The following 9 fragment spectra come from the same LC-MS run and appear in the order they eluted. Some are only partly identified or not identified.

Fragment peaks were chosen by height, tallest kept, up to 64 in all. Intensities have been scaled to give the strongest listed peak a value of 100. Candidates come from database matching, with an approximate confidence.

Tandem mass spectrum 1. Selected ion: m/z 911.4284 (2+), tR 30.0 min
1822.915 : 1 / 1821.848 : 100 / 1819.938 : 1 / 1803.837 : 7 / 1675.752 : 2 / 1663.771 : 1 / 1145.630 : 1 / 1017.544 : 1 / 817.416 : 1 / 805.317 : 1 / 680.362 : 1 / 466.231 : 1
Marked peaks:
- y4, 466.231
- y6 +TL, 680.362
- y7 +H, 817.416
- y9 +SL, 1017.544
- y10 +K, 1145.630
- y14, 1663.771
- b7, 805.317
- b15, 1675.752
- precursor, 1821.848
Ranking:
1. SAENC(+57.02)DKSLHTLFGDK, probability 0.90
Mods: carbamidomethylation on C5
Mass error: +3.3 ppm
Bonds covered: 7 of 15
Taxon: Homo sapiens

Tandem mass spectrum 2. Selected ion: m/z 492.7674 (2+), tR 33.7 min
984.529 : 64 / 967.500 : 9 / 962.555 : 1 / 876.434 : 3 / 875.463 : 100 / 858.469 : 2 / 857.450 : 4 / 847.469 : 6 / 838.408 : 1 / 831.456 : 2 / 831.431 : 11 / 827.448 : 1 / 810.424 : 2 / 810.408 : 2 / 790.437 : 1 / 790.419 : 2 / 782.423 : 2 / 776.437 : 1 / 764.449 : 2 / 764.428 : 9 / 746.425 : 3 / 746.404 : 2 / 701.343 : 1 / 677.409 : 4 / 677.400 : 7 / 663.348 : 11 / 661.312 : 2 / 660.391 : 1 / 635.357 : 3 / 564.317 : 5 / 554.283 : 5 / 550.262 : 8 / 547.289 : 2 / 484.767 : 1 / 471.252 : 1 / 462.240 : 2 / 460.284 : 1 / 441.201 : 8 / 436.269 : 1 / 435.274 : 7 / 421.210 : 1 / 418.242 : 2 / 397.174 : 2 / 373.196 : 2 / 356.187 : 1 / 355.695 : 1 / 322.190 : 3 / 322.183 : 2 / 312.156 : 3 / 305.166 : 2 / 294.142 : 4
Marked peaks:
- y2 +FR, 322.190
- y3 +L, 435.274
- y4 +E, 564.317
- y5 +L, 677.400
- y6 +S, 764.428
- y7 +T(-18.01), 847.469
- b5, 550.262
- b6 +L, 663.348
- b7 +F, 810.408
- y2-NH3, 305.166
- y3-NH3, 418.242
- y4-NH3, 547.289
- y6-H2O, 746.425
- a6, 635.357
- a7, 782.423
- precursor, 984.529
Ranking:
1. HT(-18.01)SLELFR, probability 0.85
2. something else, probability 0.15
Mods: dehydration on T2
Mass error: +1.4 ppm
Bonds covered: 7 of 7

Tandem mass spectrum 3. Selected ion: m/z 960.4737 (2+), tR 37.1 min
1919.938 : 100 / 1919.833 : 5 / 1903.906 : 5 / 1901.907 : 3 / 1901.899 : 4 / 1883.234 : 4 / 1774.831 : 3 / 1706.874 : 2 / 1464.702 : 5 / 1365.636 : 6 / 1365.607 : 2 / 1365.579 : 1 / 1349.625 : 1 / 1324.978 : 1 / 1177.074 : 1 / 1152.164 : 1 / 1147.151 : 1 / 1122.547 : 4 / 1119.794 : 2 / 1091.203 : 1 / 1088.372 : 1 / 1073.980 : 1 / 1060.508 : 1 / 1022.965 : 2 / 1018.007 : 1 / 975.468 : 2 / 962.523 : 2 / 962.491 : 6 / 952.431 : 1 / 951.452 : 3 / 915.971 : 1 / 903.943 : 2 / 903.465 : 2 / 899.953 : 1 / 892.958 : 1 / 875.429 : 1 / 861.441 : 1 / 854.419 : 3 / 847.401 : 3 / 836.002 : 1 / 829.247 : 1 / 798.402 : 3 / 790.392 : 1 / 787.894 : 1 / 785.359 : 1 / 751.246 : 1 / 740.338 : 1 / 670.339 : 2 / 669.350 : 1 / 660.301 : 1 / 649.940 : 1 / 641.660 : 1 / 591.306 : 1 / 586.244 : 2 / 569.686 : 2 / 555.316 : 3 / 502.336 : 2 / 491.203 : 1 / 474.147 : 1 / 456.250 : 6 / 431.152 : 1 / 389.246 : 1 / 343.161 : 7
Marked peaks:
- y3 +KNK, 389.246
- y4 +I, 502.336
- y8, 975.468
- y9 +F, 1122.547
- y11 +NE, 1365.636
- y12 +V, 1464.702
- y15++ +VEI, 903.465
- b3 +NVE, 343.161
- b4 +I, 456.250
- b5 +V, 555.316
- b6 +N, 669.350
- b7 +E, 798.402
- b9 +FD, 1060.508
- precursor, 1919.938
Ranking:
1. NVEIVNEFDDNQ(+0.98)IKNK, probability 0.65
2. NVEIVNEFDDN(+0.98)QIKNK, probability 0.30
The fragments leave the site open.
Taxon: Chryseobacterium nematophagum

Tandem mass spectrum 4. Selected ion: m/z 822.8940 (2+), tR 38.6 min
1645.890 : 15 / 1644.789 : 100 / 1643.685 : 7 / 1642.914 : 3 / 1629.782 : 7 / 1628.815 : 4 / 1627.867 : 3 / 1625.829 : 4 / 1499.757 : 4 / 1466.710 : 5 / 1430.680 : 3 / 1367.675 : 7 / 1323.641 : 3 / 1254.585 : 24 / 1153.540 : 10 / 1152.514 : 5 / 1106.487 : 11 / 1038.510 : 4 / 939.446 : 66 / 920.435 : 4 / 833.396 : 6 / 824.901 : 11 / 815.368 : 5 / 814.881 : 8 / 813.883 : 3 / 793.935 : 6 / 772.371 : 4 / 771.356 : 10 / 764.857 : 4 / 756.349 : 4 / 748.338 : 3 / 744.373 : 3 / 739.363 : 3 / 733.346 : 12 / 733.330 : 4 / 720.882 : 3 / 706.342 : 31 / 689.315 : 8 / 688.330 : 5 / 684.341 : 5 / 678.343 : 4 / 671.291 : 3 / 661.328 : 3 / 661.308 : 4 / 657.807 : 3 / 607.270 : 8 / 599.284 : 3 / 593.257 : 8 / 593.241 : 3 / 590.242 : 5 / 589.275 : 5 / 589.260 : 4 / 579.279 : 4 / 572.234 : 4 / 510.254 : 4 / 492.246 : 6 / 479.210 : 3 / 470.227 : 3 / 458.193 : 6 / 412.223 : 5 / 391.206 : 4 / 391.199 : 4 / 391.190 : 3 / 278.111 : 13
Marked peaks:
- y7, 771.356
- y9 +PA, 939.446
- y9++, 470.227
- y10 +V, 1038.510
- y11 +D, 1153.540
- y12 +T, 1254.585
- y13 +I, 1367.675
- y13++, 684.341
- b2 +YN, 278.111
- b3 +I, 391.199
- b4 +T, 492.246
- b5 +D, 607.270
- b6 +V, 706.342
- y5-H2O, 579.279
- b5-H2O, 589.260
- b5-NH3, 590.242
- b6-H2O, 688.330
- b6-NH3, 689.315
- a6, 678.343
- precursor-H2O++, 813.883
- precursor, 1644.789
- internal-PASSD, 458.193
Ranking:
1. YNITDVPASSDFKTS, probability 0.90
Mods: none
Mass error: +3.4 ppm
Bonds covered: 6 of 14

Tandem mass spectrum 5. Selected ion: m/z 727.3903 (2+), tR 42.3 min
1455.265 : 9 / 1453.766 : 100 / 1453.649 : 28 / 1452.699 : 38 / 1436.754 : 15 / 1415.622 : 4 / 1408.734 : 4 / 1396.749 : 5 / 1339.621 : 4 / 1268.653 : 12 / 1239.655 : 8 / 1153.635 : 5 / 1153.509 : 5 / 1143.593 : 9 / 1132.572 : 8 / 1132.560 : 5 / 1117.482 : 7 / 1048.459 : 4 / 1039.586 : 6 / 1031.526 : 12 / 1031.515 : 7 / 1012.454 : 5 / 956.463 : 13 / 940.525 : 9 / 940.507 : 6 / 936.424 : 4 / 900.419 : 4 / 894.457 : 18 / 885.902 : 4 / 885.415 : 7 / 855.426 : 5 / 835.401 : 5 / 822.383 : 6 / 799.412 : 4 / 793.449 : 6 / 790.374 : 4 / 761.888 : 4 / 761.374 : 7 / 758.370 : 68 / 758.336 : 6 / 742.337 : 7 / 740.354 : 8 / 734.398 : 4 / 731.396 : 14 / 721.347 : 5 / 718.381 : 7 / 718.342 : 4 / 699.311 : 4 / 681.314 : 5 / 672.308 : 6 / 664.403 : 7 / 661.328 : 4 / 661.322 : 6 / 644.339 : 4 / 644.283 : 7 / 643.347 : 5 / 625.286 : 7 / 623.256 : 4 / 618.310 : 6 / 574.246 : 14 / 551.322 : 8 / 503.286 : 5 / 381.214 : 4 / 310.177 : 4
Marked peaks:
- y2 +YK, 310.177
- y3 +A, 381.214
- y5 +GL, 551.322
- y6 +I, 664.403
- y7 +Q(+0.98), 793.449
- y8 +F, 940.507
- y9 +V, 1039.586
- y10 +N, 1153.635
- y11 +N(+0.98), 1268.653
- y12 +K, 1396.749
- b6, 661.328
- b7 +Q(+0.98), 790.374
- precursor-H2O++, 718.381
- precursor, 1453.766
Ranking:
1. GKN(+0.98)NVFQ(+0.98)IGLAYK, probability 0.75
2. GKNN(+0.98)VFQ(+0.98)IGLAYK, probability 0.15
The fragments leave the site open.

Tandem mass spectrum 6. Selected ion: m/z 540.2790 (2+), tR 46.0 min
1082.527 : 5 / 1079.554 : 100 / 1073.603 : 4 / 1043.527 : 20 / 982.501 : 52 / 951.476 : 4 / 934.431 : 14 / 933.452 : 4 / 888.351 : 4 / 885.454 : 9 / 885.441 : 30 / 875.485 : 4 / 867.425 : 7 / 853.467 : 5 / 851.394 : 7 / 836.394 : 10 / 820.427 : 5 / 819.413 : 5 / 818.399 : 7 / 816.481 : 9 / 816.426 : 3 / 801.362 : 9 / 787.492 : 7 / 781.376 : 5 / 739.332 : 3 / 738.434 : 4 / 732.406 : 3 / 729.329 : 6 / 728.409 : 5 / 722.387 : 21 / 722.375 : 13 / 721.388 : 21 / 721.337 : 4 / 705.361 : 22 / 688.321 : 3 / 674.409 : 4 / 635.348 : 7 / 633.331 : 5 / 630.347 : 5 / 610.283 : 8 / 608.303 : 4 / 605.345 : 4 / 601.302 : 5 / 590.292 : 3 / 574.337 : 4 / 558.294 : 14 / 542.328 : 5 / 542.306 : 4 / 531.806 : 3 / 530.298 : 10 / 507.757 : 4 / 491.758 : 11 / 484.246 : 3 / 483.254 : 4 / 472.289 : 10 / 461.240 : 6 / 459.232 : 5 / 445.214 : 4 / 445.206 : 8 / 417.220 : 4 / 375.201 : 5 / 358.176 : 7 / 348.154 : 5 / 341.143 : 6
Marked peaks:
- y3 +NNK, 375.201
- y5 +LF, 635.348
- y6 +S, 722.387
- y7 +Y, 885.441
- y8 +P, 982.501
- y8++, 491.758
- b3 +PPY, 358.176
- b4 +S, 445.206
- b5 +L, 558.294
- b6 +F, 705.361
- b7 +N, 819.413
- b8 +N, 933.452
- y7-H2O, 867.425
- a5, 530.298
- precursor, 1079.554
- internal-PYS, 348.154
- internal-PYSL, 461.240
Ranking:
1. PPYSLFNNK, probability 0.99
Mods: none
Mass error: -1.2 ppm
Bonds covered: 8 of 8
Taxon: Chryseobacterium nematophagum

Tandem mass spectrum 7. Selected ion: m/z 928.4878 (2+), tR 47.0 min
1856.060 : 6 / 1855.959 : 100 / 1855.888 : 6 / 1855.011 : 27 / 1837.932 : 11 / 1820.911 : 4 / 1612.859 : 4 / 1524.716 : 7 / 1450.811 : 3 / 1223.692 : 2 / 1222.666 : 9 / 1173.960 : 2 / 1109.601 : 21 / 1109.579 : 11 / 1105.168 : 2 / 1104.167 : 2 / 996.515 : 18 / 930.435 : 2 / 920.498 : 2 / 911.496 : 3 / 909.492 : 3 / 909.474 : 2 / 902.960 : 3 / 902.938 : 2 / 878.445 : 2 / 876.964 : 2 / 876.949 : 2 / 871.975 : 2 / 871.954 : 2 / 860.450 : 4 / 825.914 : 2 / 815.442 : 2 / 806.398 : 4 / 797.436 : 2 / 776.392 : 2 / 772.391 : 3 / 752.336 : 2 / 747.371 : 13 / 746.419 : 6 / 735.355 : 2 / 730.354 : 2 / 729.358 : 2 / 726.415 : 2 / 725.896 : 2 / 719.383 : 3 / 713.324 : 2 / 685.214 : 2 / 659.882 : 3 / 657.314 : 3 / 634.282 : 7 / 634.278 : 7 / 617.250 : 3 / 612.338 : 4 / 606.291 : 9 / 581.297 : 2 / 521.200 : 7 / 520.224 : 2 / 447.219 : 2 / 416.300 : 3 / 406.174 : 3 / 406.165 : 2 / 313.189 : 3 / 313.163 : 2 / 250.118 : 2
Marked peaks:
- y3 +IRK, 416.300
- y6 +TND, 746.419
- y7 +Y, 909.474
- y8 +S, 996.515
- y9 +L, 1109.601
- y12 +N(+0.98)IL, 1450.811
- y12++, 725.896
- b3 +NQY, 406.174
- b4 +N(+0.98), 521.200
- b5 +I, 634.282
- b6 +L, 747.371
- b7 +L, 860.450
- y11-NH3++, 659.882
- b5-NH3, 617.250
- b6-H2O, 729.358
- b6-NH3, 730.354
- a5, 606.291
- precursor, 1855.959
Ranking:
1. NQYN(+0.98)ILLSYTNDIRK, probability 0.45
2. NQYN(+0.98)LLLSYTNDIRK, probability 0.45
Leucine and isoleucine cannot be told apart here.

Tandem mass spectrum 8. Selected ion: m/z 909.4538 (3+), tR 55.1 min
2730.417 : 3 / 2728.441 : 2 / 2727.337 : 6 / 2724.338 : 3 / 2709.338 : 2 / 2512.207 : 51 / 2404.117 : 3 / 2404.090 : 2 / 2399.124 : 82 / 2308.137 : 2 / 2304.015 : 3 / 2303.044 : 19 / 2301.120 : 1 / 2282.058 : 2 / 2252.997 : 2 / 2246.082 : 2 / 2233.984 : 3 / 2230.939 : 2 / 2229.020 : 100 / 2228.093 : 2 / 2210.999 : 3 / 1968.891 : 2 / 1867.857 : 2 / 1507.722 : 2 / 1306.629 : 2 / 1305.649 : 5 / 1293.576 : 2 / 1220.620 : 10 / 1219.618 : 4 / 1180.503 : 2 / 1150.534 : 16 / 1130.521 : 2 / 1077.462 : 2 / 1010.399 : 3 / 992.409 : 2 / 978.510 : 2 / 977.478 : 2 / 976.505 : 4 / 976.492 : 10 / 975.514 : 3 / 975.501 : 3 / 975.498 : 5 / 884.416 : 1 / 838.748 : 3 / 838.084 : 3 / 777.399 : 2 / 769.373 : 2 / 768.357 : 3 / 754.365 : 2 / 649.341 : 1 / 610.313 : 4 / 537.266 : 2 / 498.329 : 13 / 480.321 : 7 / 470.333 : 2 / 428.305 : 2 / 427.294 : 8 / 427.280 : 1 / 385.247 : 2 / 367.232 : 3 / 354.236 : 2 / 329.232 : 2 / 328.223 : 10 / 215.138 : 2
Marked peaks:
- y10, 1219.618
- y11 +S, 1306.629
- y15, 1867.857
- y16 +T, 1968.891
- y18 +PY, 2229.020
- y19++ +A, 1150.534
- y20 +V, 2399.124
- y21 +I, 2512.207
- b2 +TL, 215.138
- b3 +I, 328.223
- b4 +V, 427.294
- b5 +A, 498.329
- b13, 1507.722
- b13++, 754.365
- b17++, 975.498
- y18-H2O, 2210.999
- y19-H2O, 2282.058
- b5-H2O, 480.321
- a5, 470.333
Ranking:
1. TLIVAPYTTHC(+57.02)YSPFPTQ(-17.03)C(+57.02)LM(+15.99)VK, probability 0.25
2. something else, probability 0.75

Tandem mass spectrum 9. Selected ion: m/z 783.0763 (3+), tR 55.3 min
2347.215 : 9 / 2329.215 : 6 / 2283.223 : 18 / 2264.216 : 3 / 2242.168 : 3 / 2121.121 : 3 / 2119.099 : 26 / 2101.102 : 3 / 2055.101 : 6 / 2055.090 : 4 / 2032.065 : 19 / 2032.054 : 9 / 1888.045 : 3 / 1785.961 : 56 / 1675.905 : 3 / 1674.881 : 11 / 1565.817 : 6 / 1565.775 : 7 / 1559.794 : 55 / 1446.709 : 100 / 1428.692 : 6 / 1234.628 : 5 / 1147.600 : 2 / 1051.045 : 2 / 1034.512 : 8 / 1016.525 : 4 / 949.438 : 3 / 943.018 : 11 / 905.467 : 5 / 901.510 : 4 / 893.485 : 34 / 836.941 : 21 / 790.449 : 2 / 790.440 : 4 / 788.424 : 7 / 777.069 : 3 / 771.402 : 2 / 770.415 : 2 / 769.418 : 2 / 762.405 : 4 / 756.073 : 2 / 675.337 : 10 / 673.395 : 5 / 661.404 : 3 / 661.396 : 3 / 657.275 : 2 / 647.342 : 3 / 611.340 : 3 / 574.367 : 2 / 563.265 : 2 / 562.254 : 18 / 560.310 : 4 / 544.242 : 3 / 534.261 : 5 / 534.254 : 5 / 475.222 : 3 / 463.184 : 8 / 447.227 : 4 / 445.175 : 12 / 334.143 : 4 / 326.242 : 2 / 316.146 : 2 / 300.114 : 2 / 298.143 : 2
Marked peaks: -
Ranking: no confident match

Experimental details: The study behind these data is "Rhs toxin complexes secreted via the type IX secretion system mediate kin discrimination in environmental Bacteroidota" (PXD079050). The material is from Chryseobacterium nematophagum. Sample details: material: culture supernatant (secreted proteins); time: overnight culture; extract: TCA precipitation. Proteins were digested with trypsin. Instrument: timsTOF HT.